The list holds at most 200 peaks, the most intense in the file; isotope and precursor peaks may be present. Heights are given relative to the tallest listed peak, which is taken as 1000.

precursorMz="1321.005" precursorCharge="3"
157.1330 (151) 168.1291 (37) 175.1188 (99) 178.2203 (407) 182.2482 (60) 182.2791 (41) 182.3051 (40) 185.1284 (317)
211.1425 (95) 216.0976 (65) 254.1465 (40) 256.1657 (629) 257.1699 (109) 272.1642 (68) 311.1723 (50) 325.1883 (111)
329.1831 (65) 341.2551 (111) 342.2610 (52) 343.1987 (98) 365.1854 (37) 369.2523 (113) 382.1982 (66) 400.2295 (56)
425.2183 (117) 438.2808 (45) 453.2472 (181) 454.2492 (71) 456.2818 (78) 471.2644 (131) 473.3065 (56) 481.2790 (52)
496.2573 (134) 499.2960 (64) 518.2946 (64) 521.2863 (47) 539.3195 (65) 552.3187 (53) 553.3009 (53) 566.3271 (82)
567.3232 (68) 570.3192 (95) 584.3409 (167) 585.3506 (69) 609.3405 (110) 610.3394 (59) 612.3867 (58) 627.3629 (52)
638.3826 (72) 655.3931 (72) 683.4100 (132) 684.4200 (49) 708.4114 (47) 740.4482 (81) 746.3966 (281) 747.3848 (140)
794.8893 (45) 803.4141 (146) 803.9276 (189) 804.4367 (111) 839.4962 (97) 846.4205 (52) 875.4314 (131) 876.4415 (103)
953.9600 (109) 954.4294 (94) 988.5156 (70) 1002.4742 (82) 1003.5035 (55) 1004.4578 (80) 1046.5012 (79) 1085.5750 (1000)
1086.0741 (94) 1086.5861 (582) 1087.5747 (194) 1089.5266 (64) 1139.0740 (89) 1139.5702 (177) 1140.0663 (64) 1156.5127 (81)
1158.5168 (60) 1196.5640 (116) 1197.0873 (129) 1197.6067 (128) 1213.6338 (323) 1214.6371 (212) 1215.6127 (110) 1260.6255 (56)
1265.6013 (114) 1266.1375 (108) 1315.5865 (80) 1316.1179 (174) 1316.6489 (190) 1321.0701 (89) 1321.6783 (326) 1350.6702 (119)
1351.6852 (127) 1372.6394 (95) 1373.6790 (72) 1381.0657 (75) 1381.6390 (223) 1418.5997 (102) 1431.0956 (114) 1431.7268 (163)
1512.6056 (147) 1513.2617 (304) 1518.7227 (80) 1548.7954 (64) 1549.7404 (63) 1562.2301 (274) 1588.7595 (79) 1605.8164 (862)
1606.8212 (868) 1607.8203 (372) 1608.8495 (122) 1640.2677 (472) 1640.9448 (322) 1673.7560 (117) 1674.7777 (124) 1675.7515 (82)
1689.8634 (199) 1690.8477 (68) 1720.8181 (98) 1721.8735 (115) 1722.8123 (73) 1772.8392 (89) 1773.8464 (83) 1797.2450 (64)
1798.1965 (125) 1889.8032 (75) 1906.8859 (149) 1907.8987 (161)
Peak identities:
| m/z | ion |
|---|---|
| 175.1188 | y1 |
| 425.2183 | y3 |
| 496.2573 | y4 |
| 609.3405 | y5 |
| 746.3966 | y6 |
| 875.4314 | y7 |
| 988.5156 | y8 |
| 1085.5750 | y9 |
| 1213.6338 | y10 |
| 1350.6702 | y11 |
| 1548.7954 | y13 |
| 1605.8164 | y14 |
| 803.4141 | y14²⁺ |
| 1720.8181 | y15 |
| 1906.8859 | y17 |
| 953.9600 | y17²⁺ |
| 1139.0740 | y21²⁺ |
| 1196.5640 | y22²⁺ |
| 185.1284 | b2 |
| 256.1657 | b3 |
| 369.2523 | b4 |
| 456.2818 | b5 |
| 584.3409 | b6 |
| 683.4100 | b7 |
| 839.4962 | b9 |
| 365.1854 | y6-NH3²⁺ |
| 1588.7595 | y14-NH3 |
| 794.8893 | y14-NH3²⁺ |
| 1372.6394 | y25-NH3²⁺ |
| 566.3271 | b6-H2O |
| 567.3232 | b6-NH3 |
| 157.1330 | a2 |
| 341.2551 | a4 |
| 211.1425 | internal PI |
| 216.0976 | internal SQ |
| 311.1723 | internal LSQ-H2O |
| 329.1831 | internal LSQ |
| 343.1987 | internal AALS |
| 257.1699 | b3 isotope |
| 342.2610 | a4 isotope |
| 610.3394 | y5 isotope |
| 876.4415 | y7 isotope |
| 1086.5861 | y9 isotope |
| 1139.5702 | y21²⁺ isotope |
| 1140.0663 | y21²⁺ 2nd isotope |
| 1214.6371 | y10 isotope |
| 1351.6852 | y11 isotope |
| 1606.8212 | y14 isotope |
| 1607.8203 | y14 2nd isotope |
| 1907.8987 | y17 isotope |
Peptide call: LAALSQVGVVYVMTHDSVALGEDGPTHQPIEHLASYR, secure
Mods: none
Chemical formula: C175H274N48O55S
Calculated monoisotopic mass: 3959.9840 Da
Cleavages seen: 23 of 36
Stretches of unproven order: L1-A2, G8-V9, V10-H15, S17-L20, G21-E22, P25-T26, S35-Y36

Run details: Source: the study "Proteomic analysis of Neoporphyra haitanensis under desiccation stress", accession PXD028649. Source species: Pyropia haitanensis. Sample conditions: material: thalli; treatment: desiccation to 5% relative water content. Protease used: trypsin. Instrument used: Orbitrap Fusion Lumos. Fragmentation used: HCD.